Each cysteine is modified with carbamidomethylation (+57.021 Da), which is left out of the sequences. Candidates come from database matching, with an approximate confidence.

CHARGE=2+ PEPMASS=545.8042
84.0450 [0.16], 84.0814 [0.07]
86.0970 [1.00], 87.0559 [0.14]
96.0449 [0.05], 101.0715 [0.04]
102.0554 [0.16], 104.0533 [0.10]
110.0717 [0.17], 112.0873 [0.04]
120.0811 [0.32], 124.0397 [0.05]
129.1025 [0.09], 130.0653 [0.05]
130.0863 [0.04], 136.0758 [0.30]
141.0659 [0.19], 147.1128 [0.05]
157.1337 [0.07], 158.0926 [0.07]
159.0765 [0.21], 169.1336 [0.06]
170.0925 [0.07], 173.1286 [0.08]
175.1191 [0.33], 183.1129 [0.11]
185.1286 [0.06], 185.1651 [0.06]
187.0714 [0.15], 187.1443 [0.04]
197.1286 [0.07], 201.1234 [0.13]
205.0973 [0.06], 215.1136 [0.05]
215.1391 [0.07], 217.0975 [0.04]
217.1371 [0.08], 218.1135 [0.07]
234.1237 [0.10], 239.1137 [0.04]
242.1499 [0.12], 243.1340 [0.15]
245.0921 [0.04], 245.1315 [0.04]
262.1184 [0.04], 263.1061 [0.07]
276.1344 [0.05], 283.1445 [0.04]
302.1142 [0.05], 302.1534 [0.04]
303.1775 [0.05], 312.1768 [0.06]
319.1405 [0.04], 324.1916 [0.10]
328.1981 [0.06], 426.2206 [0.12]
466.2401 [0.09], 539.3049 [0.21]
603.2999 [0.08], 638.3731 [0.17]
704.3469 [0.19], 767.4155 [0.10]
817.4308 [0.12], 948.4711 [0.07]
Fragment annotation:
m/z 84.0450: a1
m/z 86.0970: L/I immonium
m/z 87.0559: N immonium
m/z 101.0715: Q immonium
m/z 102.0554: E immonium
m/z 110.0717: H immonium
m/z 112.0873: R-NH3 immonium
m/z 158.0926: y1-NH3
m/z 175.1191: y1
m/z 183.1129: a2
m/z 312.1768: y2
m/z 324.1916: b3
m/z 426.2206: y3
m/z 539.3049: y4
m/z 638.3731: y5
m/z 767.4155: y6
ID: [Gln->pyro-Glu]-QVLEVINHR (almost certain, 99%)
Modifications: cyclisation to pyroglutamate on the N-terminus; Chemical formula: C48H79N15O14; Calculated monoisotopic mass: 1089.5931 Da; Share of listed intensity explained: 42%; Backbone bonds with an ion: 6 of 8; Stretches of unproven order: Q1-L3
Further peaks fit a co-eluting peptide: GENFGALMITHYQR (3+), giving b2 187.0714, y2 303.1775, y3 466.2401, y4 603.2999, y5 704.3469, y6 817.4308, y7 948.4711

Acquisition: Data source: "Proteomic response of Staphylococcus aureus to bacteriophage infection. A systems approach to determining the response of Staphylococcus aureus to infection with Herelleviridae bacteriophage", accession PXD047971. The biological source of the sample is Staphylococcus aureus. The sample: strain: SA191REV (sequence type 239); material: cells; medium: LB. Proteins were proteolysed with trypsin. Instrument: Q Exactive HF.